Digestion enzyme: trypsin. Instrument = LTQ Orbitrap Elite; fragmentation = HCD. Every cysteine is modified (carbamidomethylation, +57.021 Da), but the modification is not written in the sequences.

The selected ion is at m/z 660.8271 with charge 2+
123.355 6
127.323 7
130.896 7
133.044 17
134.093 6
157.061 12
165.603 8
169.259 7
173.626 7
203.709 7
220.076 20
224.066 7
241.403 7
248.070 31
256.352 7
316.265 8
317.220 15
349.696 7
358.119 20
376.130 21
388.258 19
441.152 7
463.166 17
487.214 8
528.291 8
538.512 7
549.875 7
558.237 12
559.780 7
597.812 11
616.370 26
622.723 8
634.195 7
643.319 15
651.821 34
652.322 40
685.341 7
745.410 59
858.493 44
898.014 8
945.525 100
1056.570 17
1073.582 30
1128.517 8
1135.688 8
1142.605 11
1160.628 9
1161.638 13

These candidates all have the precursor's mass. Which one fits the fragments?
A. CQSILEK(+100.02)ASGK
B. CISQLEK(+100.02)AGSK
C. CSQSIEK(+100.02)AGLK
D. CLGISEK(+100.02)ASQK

C fits best. Matches among the b and y ions: 3 for A, 1 for B, 11 for C and 1 for D.

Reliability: firm, 99%
Explained peaks: 133.044 = a1 | 220.076 = a2 | 248.070 = b2 | 317.220 = y3 | 358.119 = b3-H2O | 376.130 = b3 | 388.258 = y4 | 463.166 = b4 | 528.291 = y9-H2O++ | 558.237 = b5-H2O | 616.370 = y5 | 651.821 = prec-H2O++ | 652.322 = prec-NH3++ | 745.410 = y6 | 858.493 = y7 | 945.525 = y8 | 1056.570 = y9-NH3 | 1073.582 = y9 | 1142.605 = y10-H2O | 1160.628 = y10